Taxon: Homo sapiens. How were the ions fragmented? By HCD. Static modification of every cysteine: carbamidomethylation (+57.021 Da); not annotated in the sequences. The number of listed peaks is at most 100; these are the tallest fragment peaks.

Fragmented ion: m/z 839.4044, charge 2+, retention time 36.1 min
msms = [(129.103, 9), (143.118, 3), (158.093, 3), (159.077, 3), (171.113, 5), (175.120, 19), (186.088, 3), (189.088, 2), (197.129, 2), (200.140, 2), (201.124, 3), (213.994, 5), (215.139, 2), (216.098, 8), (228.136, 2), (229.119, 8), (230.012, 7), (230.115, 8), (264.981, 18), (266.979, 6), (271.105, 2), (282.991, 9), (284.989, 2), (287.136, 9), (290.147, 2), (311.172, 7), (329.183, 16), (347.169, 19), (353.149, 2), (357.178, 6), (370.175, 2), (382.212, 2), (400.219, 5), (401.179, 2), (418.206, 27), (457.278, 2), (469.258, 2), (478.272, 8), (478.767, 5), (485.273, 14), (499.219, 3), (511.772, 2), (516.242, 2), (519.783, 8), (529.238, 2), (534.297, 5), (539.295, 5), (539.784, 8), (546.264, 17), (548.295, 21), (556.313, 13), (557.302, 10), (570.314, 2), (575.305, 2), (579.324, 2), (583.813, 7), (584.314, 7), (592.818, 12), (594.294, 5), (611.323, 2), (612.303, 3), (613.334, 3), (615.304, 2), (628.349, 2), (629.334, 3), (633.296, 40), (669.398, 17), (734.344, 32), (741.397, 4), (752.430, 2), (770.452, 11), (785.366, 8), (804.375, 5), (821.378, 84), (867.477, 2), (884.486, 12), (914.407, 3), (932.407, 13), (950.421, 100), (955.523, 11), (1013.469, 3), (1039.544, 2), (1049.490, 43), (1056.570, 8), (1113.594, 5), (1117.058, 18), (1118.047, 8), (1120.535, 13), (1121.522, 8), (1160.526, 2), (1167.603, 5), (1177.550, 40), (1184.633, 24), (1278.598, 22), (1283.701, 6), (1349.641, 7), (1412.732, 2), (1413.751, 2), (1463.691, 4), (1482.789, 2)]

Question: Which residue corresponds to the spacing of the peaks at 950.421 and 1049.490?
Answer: The peaks are 99.069 apart, matching valine (V) with residue mass 99.068.

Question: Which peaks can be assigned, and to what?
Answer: 175.120 [y1 +R] | 290.147 [y2 +D] | 347.169 [y3 +G] | 418.206 [y4 +A] | 546.264 [y5 +Q] | 633.296 [y6 +S] | 734.344 [y7 +T] | 821.378 [y8 +S] | 950.421 [y9 +E] | 1049.490 [y10 +V] | 1120.535 [y11 +A] | 1177.550 [y12 +G] | 1278.598 [y13 +T] | 1349.641 [y14 +A] | 1463.691 [y15 +N] | 215.139 [b2 +LT] | 329.183 [b3 +N] | 400.219 [b4 +A] | 629.334 [b7 +TGA] | 158.093 [y1-NH3] | 401.179 [y4-NH3] | 529.238 [y5-NH3] | 932.407 [y9-H2O] | 516.242 [y10-H2O++] | 1160.526 [y12-NH3] | 197.129 [b2-H2O] | 311.172 [b3-H2O] | 382.212 [b4-H2O] | 611.323 [b7-H2O] | 612.303 [b7-NH3] | 143.118 [internal AV-CO] | 159.077 [internal TG] | 171.113 [internal AV] | 186.088 [internal NA] | 189.088 [internal ST] | 201.124 [internal VE-CO] | 216.098 [internal TN] | 228.136 [internal GAV] | 229.119 [internal VE] | 230.115 [internal ATG] | 287.136 [internal TNA] | 357.178 [internal GAVE]

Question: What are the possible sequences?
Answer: LTNATGAVESTSQAGDR - near certain

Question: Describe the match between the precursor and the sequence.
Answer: Calculated m/z 839.4056 implies an error of -1.4 ppm.